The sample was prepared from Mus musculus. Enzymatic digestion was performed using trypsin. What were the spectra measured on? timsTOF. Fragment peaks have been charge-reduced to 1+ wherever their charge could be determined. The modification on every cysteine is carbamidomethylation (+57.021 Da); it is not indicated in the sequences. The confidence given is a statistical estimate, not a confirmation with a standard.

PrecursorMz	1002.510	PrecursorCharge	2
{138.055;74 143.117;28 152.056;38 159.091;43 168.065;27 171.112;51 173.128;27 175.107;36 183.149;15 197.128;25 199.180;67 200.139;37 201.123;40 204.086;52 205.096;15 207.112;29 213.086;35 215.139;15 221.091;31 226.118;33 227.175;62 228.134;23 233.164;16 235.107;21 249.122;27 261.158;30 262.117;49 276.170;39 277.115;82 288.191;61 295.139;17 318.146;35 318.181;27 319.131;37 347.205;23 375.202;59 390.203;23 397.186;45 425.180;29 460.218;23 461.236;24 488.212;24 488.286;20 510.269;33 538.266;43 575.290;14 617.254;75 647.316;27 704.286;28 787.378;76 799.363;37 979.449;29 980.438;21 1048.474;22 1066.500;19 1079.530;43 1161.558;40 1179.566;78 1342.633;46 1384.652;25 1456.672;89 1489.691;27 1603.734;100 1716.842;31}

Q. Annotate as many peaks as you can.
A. 175.107 [y2], 207.112 [a2], 235.107 [b2], 262.117 [GGF internal], 288.191 [y3], 318.181 [GFL internal], 375.202 [GGFL internal], 425.180 [YGGF internal], 488.212 [PDFGA internal], 575.290 [b5], 617.254 [PDFGAE internal], 979.449 [b9], 1048.474 [b10-H2O], 1161.558 [b11-H2O], 1179.566 [b11], 1342.633 [b12], 1456.672 [b14], 1603.734 [b15], 1716.842 [b16]

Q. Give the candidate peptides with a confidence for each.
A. SFKPDFGAESIYGGFLLGV, secure, 99%